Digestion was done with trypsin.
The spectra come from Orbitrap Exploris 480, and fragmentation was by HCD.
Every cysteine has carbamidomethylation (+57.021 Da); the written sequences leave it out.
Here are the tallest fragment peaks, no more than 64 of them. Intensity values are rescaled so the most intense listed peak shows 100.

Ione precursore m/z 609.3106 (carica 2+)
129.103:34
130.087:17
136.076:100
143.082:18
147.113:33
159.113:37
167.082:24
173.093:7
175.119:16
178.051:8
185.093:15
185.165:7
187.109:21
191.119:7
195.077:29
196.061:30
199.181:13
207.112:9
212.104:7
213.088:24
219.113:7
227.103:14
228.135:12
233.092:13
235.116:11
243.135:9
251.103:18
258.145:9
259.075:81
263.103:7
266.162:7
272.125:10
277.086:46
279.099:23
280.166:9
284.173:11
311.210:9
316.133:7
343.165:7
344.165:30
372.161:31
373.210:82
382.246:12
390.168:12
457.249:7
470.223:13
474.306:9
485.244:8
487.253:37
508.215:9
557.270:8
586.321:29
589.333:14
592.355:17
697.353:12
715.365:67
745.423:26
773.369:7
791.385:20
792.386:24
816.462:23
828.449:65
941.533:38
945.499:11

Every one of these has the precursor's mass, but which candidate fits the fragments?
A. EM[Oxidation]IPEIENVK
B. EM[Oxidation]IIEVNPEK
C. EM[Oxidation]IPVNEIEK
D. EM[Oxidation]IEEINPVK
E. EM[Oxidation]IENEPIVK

Choice B, EM[Oxidation]IIEVNPEK.

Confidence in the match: 99%
Fragment annotation:
| m/z | ion |
|---|---|
| 129.10 | y1-H2O |
| 130.09 | y1-NH3 |
| 147.11 | y1 |
| 212.10 | int(NP) |
| 213.09 | b2-CH4SO |
| 227.10 | int(PE) |
| 243.14 | int(IE) |
| 258.15 | y2-H2O |
| 259.08 | b2-H2O |
| 277.09 | b2 |
| 343.17 | int(EVN) |
| 372.16 | b3-H2O |
| 373.21 | y3 |
| 390.17 | b3 |
| 470.22 | y4-NH3 |
| 485.24 | b4-H2O |
| 487.25 | y4 |
| 586.32 | y5 |
| 697.35 | y6-H2O |
| 715.37 | y6 |
| 828.45 | y7 |
| 941.53 | y8 |